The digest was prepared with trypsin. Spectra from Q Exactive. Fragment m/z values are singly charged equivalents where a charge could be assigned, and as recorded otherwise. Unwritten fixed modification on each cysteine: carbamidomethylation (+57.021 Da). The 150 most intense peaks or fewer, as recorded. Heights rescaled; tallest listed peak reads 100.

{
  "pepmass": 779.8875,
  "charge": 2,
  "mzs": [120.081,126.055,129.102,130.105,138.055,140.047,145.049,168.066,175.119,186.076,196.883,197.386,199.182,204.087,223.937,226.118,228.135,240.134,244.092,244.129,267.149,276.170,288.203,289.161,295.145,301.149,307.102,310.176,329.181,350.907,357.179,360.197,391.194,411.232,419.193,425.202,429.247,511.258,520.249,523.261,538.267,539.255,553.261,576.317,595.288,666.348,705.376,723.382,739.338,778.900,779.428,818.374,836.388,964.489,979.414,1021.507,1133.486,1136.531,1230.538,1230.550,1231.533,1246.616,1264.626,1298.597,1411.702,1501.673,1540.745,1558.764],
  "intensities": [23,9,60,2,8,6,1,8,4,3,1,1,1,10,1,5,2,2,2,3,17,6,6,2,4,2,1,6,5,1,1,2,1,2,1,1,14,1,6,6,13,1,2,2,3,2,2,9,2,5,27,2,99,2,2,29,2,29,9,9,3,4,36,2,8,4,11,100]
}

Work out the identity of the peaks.
y1 +R (175.119); y3 +GG (289.161); y4 +A (360.197); y5 +Y (523.261); y7 +SE (739.338); y8 +P (836.388); y9 +K (964.489); y10 +G (1021.507); y10++ (511.258); y11 +D (1136.531); y12 +K (1264.626); y13 +F (1411.702); b2 +FF (295.145); b4 +KD (538.267); b5 +G (595.288); b6 +K (723.382); y8-H2O (818.374); y12-H2O (1246.616); b4-H2O (520.249); b6-H2O (705.376); a2 (267.149); precursor (1558.764); internal KD (244.129); internal FK (276.170); internal KDG (301.149); internal KDGK (429.247); imm(F) (120.081)

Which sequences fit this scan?
* FFKDGKPSEYAGGR (confidence 99%)

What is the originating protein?
Protein disulfide-isomerase (NEMVEDRAFT_v1g118540, A7SHH5), residues 104 to 117.

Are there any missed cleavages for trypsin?
1 skipped, after K3.

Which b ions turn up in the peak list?
b2, b4, b5 and b6.

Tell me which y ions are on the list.
y1, y3, y4, y5, y7, y8, y9, y10, y11, y12 and y13.